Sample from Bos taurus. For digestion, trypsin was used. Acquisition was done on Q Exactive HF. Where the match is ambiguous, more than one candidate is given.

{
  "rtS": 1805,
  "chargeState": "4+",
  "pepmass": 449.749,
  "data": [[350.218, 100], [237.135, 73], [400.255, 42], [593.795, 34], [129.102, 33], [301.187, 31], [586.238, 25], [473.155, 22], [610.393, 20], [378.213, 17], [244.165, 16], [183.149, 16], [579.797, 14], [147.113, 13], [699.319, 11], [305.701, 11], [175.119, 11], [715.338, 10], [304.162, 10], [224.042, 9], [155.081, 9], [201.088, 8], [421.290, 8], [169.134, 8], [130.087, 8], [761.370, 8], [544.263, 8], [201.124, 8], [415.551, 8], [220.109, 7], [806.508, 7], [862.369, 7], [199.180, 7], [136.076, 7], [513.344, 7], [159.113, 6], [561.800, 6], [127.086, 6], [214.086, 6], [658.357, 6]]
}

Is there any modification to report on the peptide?
Yes. To report: oxidation on M7.

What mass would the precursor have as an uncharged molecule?
Take the m/z, subtract 1.00728, multiply what remains by 4, and you get 1794.967 Da.

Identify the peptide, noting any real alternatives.
LRNESDM[+15.9949]KPVPIVGPK
Confidence in the match: 0.99

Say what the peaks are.
y1: 147.113
y2: 244.165
y3: 301.187
y4: 400.255
y5: 513.344
y6: 610.393
y6^2: 305.701
y8: 806.508
b6: 715.338
b7: 862.369
b9^2: 544.263
b10^2: 593.795
y1-H2O: 129.102
y1-NH3: 130.087
b2-NH3^2: 127.086

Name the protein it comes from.
Saccharopine dehydrogenase-like oxidoreductase (SCCPDH, Q3T067), residues 213 to 228.

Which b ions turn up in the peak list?
b6, b7, b9 and b10.